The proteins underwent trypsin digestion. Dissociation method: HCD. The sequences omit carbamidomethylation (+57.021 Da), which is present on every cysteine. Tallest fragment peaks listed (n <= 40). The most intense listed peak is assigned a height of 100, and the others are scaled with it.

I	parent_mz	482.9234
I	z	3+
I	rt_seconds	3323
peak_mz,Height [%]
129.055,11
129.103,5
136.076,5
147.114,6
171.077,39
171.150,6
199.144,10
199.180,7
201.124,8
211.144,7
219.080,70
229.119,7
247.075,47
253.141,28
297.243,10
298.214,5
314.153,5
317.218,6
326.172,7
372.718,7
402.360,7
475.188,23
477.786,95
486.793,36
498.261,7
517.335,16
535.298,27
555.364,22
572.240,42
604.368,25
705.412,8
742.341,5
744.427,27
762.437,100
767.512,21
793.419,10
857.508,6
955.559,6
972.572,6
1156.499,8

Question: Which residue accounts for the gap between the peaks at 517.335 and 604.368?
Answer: The separation is 87.033, consistent with serine (S) at residue mass 87.032.

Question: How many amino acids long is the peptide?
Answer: 14 residues.

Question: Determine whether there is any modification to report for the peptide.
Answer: Yes, modified as follows: deamidation on N1.

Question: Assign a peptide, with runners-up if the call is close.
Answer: N(deam)MIDPLGTSSLGLK [99%]

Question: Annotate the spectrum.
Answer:
147.114	y1
317.218	y3
517.335	y5
604.368	y6
705.412	y7
762.437	y8
972.572	y10
486.793	y10^2
247.075	b2
475.188	b4
572.240	b5
742.341	b7
129.103	y1-H2O
744.427	y8-H2O
372.718	y8-H2O^2
857.508	y9-H2O
955.559	y10-NH3
477.786	y10-H2O^2
535.298	y11-H2O^2
219.080	a2
201.124	SL internal
211.144	PL internal
229.119	ID internal
326.172	IDP internal